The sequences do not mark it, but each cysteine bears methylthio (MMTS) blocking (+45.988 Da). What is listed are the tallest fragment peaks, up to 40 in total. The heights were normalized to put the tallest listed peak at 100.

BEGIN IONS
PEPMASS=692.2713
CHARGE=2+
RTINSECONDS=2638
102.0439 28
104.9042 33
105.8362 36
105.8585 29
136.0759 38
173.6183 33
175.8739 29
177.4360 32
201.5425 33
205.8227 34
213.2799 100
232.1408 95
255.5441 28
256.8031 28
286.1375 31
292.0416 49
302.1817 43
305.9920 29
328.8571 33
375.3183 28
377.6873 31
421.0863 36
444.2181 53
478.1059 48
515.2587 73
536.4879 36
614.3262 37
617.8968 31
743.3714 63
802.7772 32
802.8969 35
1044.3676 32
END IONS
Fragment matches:
136.0759 → imm. Y
232.1408 → y2
292.0416 → b2
421.0863 → b3
444.2181 → y4
478.1059 → b4
515.2587 → y5
614.3262 → y6
743.3714 → y7
Ranked matches:
1. (fo)-CNEGYEVAPDGR - 90%
Theoretical neutral mass: 1382.5231 Da
Precursor mass error: +3.6 ppm
Bonds covered: 8 of 11
Observed mass: 1382.528 Da
Residues whose order the peaks leave open: C1-N2, P9-D10, G11-R12

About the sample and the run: This one is from Mus musculus. Conditions of this sample: strain: C57BL/6; material: pancreas; health: normal; extract: extracellular matrix proteins. Enzyme used for proteolysis: trypsin. Measured on Q Exactive HF-X.